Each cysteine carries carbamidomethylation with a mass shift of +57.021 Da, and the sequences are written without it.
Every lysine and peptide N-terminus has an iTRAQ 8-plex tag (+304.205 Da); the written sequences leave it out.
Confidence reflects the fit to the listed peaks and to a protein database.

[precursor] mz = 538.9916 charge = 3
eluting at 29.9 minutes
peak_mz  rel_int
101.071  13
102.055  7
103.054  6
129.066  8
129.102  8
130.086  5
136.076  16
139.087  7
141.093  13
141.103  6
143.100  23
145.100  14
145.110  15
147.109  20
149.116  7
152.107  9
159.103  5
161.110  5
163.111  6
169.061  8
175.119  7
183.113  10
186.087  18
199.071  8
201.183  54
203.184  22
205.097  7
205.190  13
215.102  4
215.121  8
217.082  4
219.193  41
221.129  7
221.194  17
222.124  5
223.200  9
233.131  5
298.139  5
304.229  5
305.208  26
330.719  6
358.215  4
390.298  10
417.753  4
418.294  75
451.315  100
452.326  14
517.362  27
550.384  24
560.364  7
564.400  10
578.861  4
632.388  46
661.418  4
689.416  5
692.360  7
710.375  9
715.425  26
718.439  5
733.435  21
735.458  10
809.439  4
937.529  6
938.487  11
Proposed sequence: LVDTFGQVK
Match confidence: confident, 99%
Modifications: only the fixed ones
Theoretical neutral mass: 1613.9602 Da
Error: -4.5 ppm
Matched intensity: 43%
Cleavages seen: 8 of 8
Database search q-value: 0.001
Protein's organism: Microcystis aeruginosa
Precursor neutral mass: 1613.953 Da
Order not shown by the fragments: none
Peak identities: {"y1": 451.315, "y2": 550.384, "y4": 735.458, "b1": 418.294, "b2": 517.362, "b3": 632.388, "b4": 733.435, "b6": 937.529, "y3-NH3": 661.418, "y4-NH3": 718.439, "b4-H2O": 715.425, "a1": 390.298, "imm Q": 101.071, "tag ion": 305.208}

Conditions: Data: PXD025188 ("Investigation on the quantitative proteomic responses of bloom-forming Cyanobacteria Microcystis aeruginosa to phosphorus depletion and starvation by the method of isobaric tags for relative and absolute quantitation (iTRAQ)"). Material from Microcystis aeruginosa was analysed. Recorded for this sample: strain: FACHB-905; material: cells; medium: BG-11 with varied phosphorus; time: 7 days; mixed conditions: phosphorus 5.4 mg/L (2 replicates), 0.054 mg/L (3 replicates), 0 mg/L (3 replicates); fraction: SCX fraction 6. The proteins had been digested by trypsin. The spectra come from Q Exactive HF, and fragmentation was by HCD.